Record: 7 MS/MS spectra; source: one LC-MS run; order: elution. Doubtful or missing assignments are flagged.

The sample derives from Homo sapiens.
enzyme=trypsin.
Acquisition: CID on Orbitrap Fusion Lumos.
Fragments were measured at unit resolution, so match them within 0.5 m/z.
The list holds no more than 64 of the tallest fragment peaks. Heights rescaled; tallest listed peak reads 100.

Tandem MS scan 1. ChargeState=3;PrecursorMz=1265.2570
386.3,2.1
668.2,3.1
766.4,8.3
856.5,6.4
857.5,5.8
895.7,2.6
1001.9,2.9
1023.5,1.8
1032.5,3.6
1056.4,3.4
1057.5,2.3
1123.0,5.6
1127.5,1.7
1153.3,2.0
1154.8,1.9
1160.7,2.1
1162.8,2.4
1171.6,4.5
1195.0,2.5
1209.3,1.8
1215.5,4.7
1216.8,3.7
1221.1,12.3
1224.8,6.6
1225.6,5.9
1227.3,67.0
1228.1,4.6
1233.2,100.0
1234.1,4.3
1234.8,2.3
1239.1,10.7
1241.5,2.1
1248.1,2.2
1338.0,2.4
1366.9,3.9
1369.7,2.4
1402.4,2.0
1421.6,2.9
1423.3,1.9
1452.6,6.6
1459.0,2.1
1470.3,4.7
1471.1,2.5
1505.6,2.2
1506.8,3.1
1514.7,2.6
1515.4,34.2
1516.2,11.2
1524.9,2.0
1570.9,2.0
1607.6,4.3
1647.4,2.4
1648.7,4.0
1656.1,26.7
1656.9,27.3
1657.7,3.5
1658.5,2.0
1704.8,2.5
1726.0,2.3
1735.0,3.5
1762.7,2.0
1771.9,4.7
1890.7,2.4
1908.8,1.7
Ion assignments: 386.3: b2-H3PO4, 766.4: b5, 856.5: y9, 895.7: b16-H3PO4++, 1056.4: y11, 1057.5: y11 isotope, 1123.0: b21-H3PO4++, 1160.7: y23++, 1224.8: y25++, 1369.7: b25++, 1452.6: y15, 1514.7: y31++, 1656.1: y34++, 1704.8: y18-H2O
Sequence: [TMT6plex]-SS[Phospho]PGQPEAGPEGAQERPSQAAPAVEAEGPGSSQAPR (75%) or [TMT6plex]-S[Phospho]SPGQPEAGPEGAQERPSQAAPAVEAEGPGSSQAPR (15%)

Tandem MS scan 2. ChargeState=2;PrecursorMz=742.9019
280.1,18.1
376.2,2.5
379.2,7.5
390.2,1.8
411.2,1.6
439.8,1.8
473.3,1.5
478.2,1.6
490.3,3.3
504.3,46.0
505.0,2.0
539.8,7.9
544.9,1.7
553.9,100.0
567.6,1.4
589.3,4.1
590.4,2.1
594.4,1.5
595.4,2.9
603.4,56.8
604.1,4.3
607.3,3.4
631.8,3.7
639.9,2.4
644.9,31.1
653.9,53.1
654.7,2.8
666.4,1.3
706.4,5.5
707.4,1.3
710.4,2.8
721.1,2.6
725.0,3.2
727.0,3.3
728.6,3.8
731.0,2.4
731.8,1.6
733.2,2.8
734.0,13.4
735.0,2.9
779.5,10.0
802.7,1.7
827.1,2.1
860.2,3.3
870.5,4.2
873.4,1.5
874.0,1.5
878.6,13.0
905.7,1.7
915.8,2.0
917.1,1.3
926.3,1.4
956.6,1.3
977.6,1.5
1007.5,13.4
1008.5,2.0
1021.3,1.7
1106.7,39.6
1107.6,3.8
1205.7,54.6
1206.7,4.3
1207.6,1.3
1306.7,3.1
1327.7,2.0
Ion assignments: 280.1: y2, 379.2: y3, 478.2: y4, 504.3: b7++, 553.9: b8++, 589.3: y5-H2O, 590.4: y5-H2O isotope, 595.4: b3, 603.4: b9++, 607.3: y5, 644.9: b10-H2O++, 653.9: b10++, 666.4: b4, 706.4: y6, 707.4: y6 isotope, 734.0: precursor-H2O++, 779.5: b5, 878.6: b6, 1007.5: b7, 1008.5: b7 isotope, 1106.7: b8, 1107.6: b8 isotope, 1205.7: b9, 1206.7: b9 isotope, 1306.7: b10
Sequence: [TMT6plex]-LHDAIVEVVTC[Carbamidomethyl] (99%)

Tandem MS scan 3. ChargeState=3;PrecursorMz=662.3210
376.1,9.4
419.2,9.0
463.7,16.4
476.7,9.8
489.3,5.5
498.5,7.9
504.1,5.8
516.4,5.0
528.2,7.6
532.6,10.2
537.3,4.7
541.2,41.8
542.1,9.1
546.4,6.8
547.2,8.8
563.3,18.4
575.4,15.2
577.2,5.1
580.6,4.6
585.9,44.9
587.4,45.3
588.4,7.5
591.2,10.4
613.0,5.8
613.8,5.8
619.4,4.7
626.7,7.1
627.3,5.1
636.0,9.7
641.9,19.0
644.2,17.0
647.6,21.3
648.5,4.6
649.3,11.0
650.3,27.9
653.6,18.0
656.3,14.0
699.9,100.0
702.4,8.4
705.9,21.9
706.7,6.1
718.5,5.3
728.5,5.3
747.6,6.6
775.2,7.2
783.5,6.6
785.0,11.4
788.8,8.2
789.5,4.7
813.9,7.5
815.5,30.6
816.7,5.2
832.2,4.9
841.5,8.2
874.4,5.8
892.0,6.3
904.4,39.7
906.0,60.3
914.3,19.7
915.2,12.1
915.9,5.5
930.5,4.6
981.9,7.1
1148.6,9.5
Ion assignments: 476.7: y8++, 541.2: y9++, 547.2: a3, 575.4: b3, 585.9: b8++, 587.4: y5, 588.4: y5 isotope, 649.3: y11++, 656.3: precursor-H2O+++, 699.9: b10++, 702.4: y6, 705.9: y12++, 728.5: b11++, 785.0: b12++, 789.5: b5, 813.9: y14++, 815.5: y7, 816.7: y7 isotope, 841.5: b13++, 904.4: b6, 906.0: b14++
Sequence: [TMT6plex]-ESEITDEDIDGILER and a sodium ion in place of a proton (+21.982 Da), position not fixed by the fragments (90%)

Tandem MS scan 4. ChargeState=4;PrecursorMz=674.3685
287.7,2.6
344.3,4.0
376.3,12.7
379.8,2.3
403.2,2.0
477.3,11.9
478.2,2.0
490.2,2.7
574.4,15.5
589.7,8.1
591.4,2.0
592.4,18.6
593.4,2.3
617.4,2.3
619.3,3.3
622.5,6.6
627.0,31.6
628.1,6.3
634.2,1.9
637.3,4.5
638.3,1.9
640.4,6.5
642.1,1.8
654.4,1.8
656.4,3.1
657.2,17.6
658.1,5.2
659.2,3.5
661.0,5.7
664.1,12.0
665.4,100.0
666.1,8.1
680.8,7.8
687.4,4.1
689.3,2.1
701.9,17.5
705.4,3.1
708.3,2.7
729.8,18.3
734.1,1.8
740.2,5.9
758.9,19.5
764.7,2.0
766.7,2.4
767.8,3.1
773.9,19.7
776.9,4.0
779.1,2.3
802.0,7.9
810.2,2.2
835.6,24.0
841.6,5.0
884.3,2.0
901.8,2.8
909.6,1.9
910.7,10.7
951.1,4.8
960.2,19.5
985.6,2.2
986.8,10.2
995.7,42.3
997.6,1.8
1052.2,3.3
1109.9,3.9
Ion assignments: 376.3: y1, 403.2: b4, 477.3: y2, 478.2: y2 isotope, 490.2: b5, 574.4: y3-H2O, 592.4: y3, 593.4: y3 isotope, 617.4: b12++, 619.3: b6-H2O, 637.3: b6, 638.3: b6 isotope, 687.4: y4-H2O, 705.4: y4, 708.3: b7, 776.9: b14++, 835.6: y13-H2O++ or y21-H2O+++, 910.7: b17++, 960.2: b18++, 986.8: b19-H2O++, 995.7: b19++, 1052.2: b20++, 1109.9: b21++
Sequence: TATESFASDPILYRPVAVALDTK[TMT6plex] (99%)

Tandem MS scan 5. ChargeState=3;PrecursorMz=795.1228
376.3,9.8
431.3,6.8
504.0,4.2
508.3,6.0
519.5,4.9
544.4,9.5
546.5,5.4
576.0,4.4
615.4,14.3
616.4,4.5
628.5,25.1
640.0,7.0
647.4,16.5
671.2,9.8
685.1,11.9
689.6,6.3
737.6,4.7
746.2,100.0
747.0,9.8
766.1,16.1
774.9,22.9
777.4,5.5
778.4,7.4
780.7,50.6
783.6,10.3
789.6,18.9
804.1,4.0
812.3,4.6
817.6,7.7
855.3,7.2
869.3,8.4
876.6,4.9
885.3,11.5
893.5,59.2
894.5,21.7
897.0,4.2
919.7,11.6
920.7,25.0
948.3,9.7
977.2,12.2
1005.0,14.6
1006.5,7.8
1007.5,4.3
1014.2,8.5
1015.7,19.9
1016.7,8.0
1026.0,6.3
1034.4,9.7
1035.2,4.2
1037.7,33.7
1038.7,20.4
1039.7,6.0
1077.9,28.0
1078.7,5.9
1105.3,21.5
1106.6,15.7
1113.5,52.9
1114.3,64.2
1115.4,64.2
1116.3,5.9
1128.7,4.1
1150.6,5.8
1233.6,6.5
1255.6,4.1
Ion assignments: no ion series assigned
Sequence: unidentified

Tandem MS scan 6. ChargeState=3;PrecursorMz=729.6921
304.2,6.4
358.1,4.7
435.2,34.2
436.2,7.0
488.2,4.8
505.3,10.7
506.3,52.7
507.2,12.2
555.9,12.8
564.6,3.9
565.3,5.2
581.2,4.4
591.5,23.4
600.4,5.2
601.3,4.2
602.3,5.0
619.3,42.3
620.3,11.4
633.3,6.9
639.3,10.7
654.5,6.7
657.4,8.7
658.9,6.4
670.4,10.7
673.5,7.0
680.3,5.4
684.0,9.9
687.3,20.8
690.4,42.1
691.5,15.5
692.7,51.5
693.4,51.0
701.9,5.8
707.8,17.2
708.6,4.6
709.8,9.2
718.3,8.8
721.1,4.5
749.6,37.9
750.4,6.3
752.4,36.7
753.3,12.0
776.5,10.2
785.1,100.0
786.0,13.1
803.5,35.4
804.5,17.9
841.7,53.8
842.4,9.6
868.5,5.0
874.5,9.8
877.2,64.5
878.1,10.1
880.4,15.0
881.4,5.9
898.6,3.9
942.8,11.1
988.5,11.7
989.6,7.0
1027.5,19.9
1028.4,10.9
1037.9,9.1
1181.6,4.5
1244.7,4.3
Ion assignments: 304.2: y2, 435.2: y3, 436.2: y3 isotope, 506.3: y4, 507.2: y4 isotope, 591.5: b8-H2O++, 600.4: b8++, 602.3: y5-NH3, 619.3: y5, 620.3: y5 isotope, 639.3: b3, 654.5: y12++, 657.4: b9++, 684.0: b10-H2O++, 690.4: y6, 691.5: y6 isotope, 692.7: b10++, 718.3: y13++, 749.6: b11++, 752.4: b4, 753.3: b4 isotope, 785.1: b12++, 803.5: y7, 804.5: y7 isotope, 841.7: b13++, 874.5: y8, 877.2: b14++, 880.4: b5, 881.4: b5 isotope, 942.8: b15++, 988.5: y9, 989.6: y9 isotope, 1027.5: b6, 1028.4: b6 isotope, 1181.6: b8-H2O
Sequence: [TMT6plex]-EEC[Trioxidation]LQFTANALALAMER (85%) or something unlisted (15%)

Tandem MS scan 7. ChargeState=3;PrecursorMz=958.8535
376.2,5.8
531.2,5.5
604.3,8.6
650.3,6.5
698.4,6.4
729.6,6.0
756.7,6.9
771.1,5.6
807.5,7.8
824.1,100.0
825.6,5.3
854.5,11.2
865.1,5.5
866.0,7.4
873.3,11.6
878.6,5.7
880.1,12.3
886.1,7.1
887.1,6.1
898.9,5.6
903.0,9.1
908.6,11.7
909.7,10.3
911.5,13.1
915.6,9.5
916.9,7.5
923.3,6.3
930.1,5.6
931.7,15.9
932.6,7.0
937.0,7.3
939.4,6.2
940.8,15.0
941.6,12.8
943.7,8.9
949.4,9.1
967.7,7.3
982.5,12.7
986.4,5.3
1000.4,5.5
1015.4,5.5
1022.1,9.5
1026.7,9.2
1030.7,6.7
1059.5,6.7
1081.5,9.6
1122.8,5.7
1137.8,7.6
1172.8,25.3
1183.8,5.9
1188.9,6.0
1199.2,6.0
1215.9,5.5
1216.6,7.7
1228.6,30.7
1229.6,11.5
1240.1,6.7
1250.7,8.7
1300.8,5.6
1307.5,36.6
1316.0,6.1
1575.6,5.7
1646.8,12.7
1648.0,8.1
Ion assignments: 531.2: y5, 824.1: b13++, 854.5: y8, 911.5: y9, 982.5: b16++, 1059.5: b18++, 1172.8: b20++, 1183.8: b9, 1228.6: y12, 1229.6: y12 isotope, 1250.7: b22-H2O++, 1307.5: b23-H2O++, 1646.8: b13, 1648.0: b13 isotope
Sequence: [TMT6plex]-LVAAPLFELYDNAPGYGPIISSLPQ (90%)